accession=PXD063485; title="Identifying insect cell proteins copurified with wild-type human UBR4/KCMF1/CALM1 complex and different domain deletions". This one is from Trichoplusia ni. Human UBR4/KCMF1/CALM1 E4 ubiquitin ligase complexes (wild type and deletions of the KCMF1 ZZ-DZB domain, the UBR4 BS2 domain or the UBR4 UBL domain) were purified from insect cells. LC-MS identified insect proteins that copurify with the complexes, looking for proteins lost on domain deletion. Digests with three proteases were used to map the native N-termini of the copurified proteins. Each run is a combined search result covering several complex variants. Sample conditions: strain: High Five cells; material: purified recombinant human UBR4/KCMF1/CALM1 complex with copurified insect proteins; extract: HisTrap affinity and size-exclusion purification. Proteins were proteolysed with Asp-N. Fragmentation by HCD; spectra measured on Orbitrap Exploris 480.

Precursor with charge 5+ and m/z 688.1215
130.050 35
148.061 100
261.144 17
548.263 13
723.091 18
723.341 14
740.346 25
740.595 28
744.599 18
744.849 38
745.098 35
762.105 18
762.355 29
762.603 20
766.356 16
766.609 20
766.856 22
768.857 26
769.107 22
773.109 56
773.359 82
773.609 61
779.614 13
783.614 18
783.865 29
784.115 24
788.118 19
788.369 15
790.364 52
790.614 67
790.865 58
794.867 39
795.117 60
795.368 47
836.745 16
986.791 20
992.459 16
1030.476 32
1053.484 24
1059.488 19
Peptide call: (+42.01)-ASSNEARVTHVKVSENRDRVDDYC(+57.02)GSNSLE (0.60); else anything else (0.40)
Precursor neutral mass: 3435.571 Da
Annotation: y1-18 at 130.050; y1 at 148.061; y2 at 261.144; b10(2+) at 548.263; b22(3+) at 836.745; b26(3+) at 992.459; b27(3+) at 1030.476; b28(3+) at 1059.488